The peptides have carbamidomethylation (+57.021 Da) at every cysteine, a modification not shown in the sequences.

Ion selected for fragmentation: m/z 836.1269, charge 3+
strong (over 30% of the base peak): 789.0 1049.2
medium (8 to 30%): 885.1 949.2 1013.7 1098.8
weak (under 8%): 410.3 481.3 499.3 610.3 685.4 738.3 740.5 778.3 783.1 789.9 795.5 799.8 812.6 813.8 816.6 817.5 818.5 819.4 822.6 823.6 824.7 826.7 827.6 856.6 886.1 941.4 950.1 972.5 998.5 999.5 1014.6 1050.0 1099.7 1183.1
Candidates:
- AAPAVAEQGGFQVLAVPTKPIEGQK | high, 90%
Modifications: none
Formula: C113H184N30O34
Precursor error: -0.1 ppm
Matched intensity: 74%
Cleavages seen: 7 of 24
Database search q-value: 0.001
Protein: phosphoglucomutase (alpha-D-glucose-1,6-bisphosphate-dependent) (KP509_23G070000, A0A8T2S3I0)
Position in protein: 68-92
Fragment assignments: 410.3 [b5], 481.3 [b6], 738.3 [b8], 789.0 [y23(3+)], 795.5 [b9], 856.6 [y16(2+)], 885.1 [y17(2+)], 949.2 [y18(2+)], 1013.7 [y19(2+)], 1049.2 [y20(2+)], 1098.8 [y21(2+)]

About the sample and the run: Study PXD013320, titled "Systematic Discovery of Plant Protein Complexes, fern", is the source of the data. Sample: Ceratopteris richardii. Cleavage enzyme: trypsin. Measurements were performed with Orbitrap Fusion as the instrument. Low-resolution MS/MS; allow 0.5 m/z on fragment masses.